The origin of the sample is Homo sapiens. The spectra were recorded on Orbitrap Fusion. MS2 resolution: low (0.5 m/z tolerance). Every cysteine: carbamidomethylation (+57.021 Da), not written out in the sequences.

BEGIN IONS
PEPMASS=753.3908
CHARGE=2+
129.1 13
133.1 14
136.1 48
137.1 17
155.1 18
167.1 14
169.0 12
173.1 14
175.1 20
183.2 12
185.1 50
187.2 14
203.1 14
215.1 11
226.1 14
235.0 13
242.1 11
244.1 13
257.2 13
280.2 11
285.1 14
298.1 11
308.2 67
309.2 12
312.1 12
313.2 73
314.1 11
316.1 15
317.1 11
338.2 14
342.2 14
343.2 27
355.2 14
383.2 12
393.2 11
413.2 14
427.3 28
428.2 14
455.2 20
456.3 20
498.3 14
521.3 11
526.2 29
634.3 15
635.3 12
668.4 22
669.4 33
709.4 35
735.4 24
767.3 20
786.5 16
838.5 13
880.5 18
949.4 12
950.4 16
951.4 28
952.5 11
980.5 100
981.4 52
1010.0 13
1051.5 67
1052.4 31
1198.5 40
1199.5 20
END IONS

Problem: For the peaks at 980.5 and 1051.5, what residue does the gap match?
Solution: Peak-to-peak difference 71.0; matches alanine (A), residue mass 71.0.

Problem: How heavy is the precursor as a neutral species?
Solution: First m/z − 1.00728, then × 2: 1504.767 Da.

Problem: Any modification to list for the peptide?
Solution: Yes, it is modified: a heavy SILAC label on R14.

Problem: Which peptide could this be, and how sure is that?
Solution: LGHFAPVDAVADQR(+10), 0.99

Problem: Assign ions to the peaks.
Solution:
* 185.1 = y1
* 313.2 = y2
* 428.2 = y3
* 669.4 = y6
* 980.5 = y9
* 1051.5 = y10
* 1198.5 = y11
* 668.4 = y12(2+)
* 308.2 = b3
* 455.2 = b4
* 526.2 = b5
* 167.1 = y1-18
* 767.3 = y7-17
* 280.2 = a3
* 427.3 = a4
* 498.3 = a5
* 981.4 = y9 isotope
* 1052.4 = y10 isotope
* 1199.5 = y11 isotope

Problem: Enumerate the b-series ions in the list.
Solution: b3, b4 and b5.